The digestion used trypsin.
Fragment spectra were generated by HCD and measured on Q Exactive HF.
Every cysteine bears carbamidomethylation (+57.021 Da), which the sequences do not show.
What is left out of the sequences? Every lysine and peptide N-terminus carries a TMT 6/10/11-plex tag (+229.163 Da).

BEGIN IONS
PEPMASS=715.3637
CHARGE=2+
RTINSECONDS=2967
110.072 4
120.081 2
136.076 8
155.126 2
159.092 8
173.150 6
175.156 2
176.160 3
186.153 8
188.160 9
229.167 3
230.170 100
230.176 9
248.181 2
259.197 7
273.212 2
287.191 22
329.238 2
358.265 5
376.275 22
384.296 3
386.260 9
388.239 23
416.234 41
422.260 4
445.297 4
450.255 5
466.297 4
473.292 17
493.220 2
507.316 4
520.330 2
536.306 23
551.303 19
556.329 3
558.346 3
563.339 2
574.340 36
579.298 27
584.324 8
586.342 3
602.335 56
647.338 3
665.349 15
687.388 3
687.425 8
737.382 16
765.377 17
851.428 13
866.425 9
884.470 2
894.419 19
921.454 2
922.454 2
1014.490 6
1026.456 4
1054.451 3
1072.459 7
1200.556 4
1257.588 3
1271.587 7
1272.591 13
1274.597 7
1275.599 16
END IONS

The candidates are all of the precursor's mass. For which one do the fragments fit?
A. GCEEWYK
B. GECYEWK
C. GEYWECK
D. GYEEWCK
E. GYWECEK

GEYWECK, choice C. In terms of matched b and y ions, the counts are 3 for A, 5 for B, 11 for C, 8 for D and 6 for E.

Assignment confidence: 0.99
Peaks accounted for:
mz,ion
136.076,immonium Y
159.092,immonium W
230.170,cleaved tag
259.197,a1+
287.191,b1+
358.265,y1-H2O+
376.275,y1+
388.239,a2+
416.234,b2+
536.306,y2+
551.303,a3+
579.298,b3+
647.338,y3-H2O+
665.349,y3+
737.382,a4+
765.377,b4+
851.428,y4+
866.425,a5+
894.419,b5+
1014.490,y5+
1026.456,a6+
1054.451,b6+